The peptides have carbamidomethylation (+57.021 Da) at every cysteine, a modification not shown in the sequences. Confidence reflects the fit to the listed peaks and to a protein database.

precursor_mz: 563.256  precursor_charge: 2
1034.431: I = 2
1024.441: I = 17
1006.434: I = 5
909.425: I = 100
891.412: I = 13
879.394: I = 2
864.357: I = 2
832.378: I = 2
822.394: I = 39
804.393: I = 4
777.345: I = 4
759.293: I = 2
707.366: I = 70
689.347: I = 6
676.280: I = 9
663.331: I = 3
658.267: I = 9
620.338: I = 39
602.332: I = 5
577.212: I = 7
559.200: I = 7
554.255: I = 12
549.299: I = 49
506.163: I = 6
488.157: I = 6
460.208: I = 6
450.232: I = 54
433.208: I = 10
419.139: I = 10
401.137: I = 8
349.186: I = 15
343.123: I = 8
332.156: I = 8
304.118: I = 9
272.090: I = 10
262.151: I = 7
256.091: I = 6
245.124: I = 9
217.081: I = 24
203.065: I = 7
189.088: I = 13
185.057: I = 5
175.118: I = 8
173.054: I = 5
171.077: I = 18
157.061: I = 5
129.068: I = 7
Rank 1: TDSDSAVTSSR [very strong, 99%]
Modified residues: none
Chemical formula: C42H72N14O22
Bonds covered: 10 of 10
Neutral mass: 1124.497 Da
Order taken from the database: none
Ion assignments:
1034.431: I = 2 = ?
1024.441: I = 17 = y10
1006.434: I = 5 = y10-H2O
909.425: I = 100 = y9
891.412: I = 13 = y9-H2O
879.394: I = 2 = ?
864.357: I = 2 = b9
832.378: I = 2 = ?
822.394: I = 39 = y8
804.393: I = 4 = y8-H2O
777.345: I = 4 = ?
759.293: I = 2 = ?
707.366: I = 70 = y7
689.347: I = 6 = y7-H2O
676.280: I = 9 = b7
663.331: I = 3 = ?
658.267: I = 9 = b7-H2O
620.338: I = 39 = y6
602.332: I = 5 = y6-H2O
577.212: I = 7 = b6
559.200: I = 7 = b6-H2O
554.255: I = 12 = parent-H2O^2
549.299: I = 49 = y5
506.163: I = 6 = ?
488.157: I = 6 = b5-H2O
460.208: I = 6 = ?
450.232: I = 54 = y4
433.208: I = 10 = y4-NH3
419.139: I = 10 = b4
401.137: I = 8 = b4-H2O
349.186: I = 15 = y3
343.123: I = 8 = ?
332.156: I = 8 = y3-NH3
304.118: I = 9 = b3
272.090: I = 10 = ?
262.151: I = 7 = y2
256.091: I = 6 = ?
245.124: I = 9 = y2-NH3
217.081: I = 24 = b2
203.065: I = 7 = internal DS
189.088: I = 13 = a2
185.057: I = 5 = internal DS-H2O
175.118: I = 8 = y1
173.054: I = 5 = ?
171.077: I = 18 = ?
157.061: I = 5 = ?
129.068: I = 7 = ?

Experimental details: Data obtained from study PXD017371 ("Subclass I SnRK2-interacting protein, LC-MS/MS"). The origin of the sample is Arabidopsis thaliana. Subclass I SnRK2-GFP or GFP-only expressing Arabidopsis seedlings were treated with mannitol and immunoprecipitated with anti-GFP beads to find interacting proteins. Identified by LC-MS/MS, with GFP-only plants as the control for nonspecific binders. Sample details: material: seedlings, GFP immunoprecipitate; extract: anti-GFP co-immunoprecipitation. Digestion was done with trypsin. Mass spectrometer: TripleTOF 5600.